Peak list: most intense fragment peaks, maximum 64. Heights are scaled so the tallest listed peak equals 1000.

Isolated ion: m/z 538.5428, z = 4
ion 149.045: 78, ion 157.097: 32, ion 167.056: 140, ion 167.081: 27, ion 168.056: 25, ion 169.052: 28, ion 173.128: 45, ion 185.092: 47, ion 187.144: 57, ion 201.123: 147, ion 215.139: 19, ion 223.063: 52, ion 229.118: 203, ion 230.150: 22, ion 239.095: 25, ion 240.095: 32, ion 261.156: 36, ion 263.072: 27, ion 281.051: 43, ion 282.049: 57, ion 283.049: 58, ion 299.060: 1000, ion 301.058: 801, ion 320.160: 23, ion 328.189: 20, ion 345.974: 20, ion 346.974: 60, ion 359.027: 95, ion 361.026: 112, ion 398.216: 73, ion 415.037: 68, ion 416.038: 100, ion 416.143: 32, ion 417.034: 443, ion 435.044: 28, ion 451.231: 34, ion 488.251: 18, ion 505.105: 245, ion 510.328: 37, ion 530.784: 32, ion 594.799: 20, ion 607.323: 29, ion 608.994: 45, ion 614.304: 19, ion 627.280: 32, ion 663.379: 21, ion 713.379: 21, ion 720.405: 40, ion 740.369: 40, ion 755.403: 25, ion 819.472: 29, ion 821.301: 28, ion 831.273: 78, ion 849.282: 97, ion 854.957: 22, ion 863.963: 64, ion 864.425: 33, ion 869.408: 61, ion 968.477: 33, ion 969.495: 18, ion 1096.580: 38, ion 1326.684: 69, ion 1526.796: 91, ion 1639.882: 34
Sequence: VEVPSITVVMKVELNDHNK (almost certain)
Mods: none | Chemical formula: C94H159N25O30S | Cleavages seen: 15 of 18 | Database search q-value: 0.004 | Specificity: one end was not made by the enzyme | Order taken from the database: V1-E2, N15-D16, N18-K19
Explained peaks:
a2	201.123
b2	229.118
y2	261.156
b3	328.189
y3	398.216
y10^2+	614.304
y5	627.280
y12^2+	713.379
y6	740.369
y15-H2O^2+	854.957
y15^2+	863.963
y7	869.408
y8	968.477
y9	1096.580
y11	1326.684
y13	1526.796
y14	1639.882

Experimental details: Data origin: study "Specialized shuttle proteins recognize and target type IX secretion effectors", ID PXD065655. Material from Flavobacterium johnsoniae was analysed. Recorded for this sample: strain: CJ1827 (streptomycin-resistant derivative of ATCC 17061); material: cell lysate; medium: Casitone Yeast Extract (CYE); extract: anti-GFP co-immunoprecipitation after DSSO cross-linking. Proteolysis was carried out with trypsin. Note that the instrument was Q Exactive Plus. Fragment m/z values are singly charged equivalents where a charge could be assigned, and as recorded otherwise.